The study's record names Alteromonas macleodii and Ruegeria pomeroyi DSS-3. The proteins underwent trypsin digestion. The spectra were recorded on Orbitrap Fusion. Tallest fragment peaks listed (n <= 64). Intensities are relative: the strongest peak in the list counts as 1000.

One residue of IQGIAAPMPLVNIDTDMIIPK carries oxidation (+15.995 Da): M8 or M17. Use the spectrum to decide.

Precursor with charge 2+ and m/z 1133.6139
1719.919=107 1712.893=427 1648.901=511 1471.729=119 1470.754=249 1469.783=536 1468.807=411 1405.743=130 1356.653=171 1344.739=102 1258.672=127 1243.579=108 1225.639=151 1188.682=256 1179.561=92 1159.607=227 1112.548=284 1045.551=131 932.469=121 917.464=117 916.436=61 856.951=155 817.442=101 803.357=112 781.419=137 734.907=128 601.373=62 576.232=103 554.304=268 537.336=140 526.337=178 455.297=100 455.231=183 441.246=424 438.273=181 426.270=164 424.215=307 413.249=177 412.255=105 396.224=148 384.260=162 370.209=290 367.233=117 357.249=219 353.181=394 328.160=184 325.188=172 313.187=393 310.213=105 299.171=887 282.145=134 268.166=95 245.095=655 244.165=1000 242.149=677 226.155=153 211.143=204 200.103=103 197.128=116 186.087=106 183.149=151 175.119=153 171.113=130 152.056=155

The residue carrying it is M8: IQGIAAPM[Oxidation]PLVNIDTDMIIPK. y9 at 1045.551, y10 at 1159.607 and y13 at 1468.807: consistent with M8, not with M17.

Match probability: 99%
Ion assignments: 244.17 is y2; 299.17 is b3; 242.15 is b2; 1648.90 is y15-CH4SO; 1712.89 is y15; 1468.81 is y13; 313.19 is int GIAA; 370.21 is int QGIA; 1159.61 is y10; 357.25 is y3; 455.23 is int PM[Oxidation]PL; 384.26 is a4; 856.95 is y15++; 226.16 is y2-H2O; 537.34 is int PLVNI; 282.15 is b3-NH3; 1045.55 is y9; 734.91 is y13++; 1258.67 is y11; 932.47 is y8; 310.21 is int PLV; 412.26 is b4; 817.44 is y7; 601.37 is y5